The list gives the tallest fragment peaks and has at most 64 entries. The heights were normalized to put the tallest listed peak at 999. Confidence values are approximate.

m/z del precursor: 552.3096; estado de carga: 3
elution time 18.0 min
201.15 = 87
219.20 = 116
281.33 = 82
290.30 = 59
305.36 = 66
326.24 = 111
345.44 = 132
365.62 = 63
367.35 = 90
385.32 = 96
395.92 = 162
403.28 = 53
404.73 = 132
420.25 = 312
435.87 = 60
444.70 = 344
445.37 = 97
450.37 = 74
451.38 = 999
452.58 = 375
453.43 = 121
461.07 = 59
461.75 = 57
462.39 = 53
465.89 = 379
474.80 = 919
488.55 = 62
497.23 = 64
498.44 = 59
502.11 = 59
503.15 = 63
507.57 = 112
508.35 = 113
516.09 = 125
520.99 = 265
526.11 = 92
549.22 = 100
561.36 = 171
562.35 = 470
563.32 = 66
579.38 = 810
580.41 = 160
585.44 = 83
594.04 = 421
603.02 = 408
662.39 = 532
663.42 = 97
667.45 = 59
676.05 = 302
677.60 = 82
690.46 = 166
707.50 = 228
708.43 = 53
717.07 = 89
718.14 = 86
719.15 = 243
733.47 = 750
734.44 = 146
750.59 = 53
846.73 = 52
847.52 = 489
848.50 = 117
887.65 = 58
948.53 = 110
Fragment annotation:
ion	m/z
y1	451.38
y2	579.38
y2^2	290.30
y3	707.50
y4^2	404.73
y5^2	461.75
y6^2	497.23
b1	420.25
b2	549.22
b3	662.39
b4	733.47
b4^2	367.35
b5	847.52
b6	948.53
b6^2	474.80
b8^2	603.02
y2-H2O	561.36
y3-NH3	690.46
y4-H2O^2	395.92
b6-H2O^2	465.89
b8-H2O^2	594.04
y2 M+1	580.41
b3 M+1	663.42
y3 M+1	708.43
b4 M+1	734.44
b5 M+1	848.50
Putative peptide: (+304.21)-DELANTQQK(+304.21) (very high)
Modified residues: an iTRAQ 8-plex tag on the N-terminus and an iTRAQ 8-plex tag on K9; Chemical formula: C56[13C]14H119N19[15N]2O24; Calculated monoisotopic mass: 1653.9147 Da; Explained intensity: 63%; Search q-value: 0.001; Precursor neutral mass: 1653.907 Da; Order taken from the database: none

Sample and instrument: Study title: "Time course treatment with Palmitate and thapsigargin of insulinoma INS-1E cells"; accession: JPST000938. Source organism: Rattus rattus. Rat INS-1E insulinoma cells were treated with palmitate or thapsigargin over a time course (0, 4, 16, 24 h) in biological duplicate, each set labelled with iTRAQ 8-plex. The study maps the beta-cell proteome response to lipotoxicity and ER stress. The proteins had been digested by trypsin. Run on LTQ Orbitrap Velos, fragmented with CID. The fragment scans are low resolution (about ±0.5 m/z).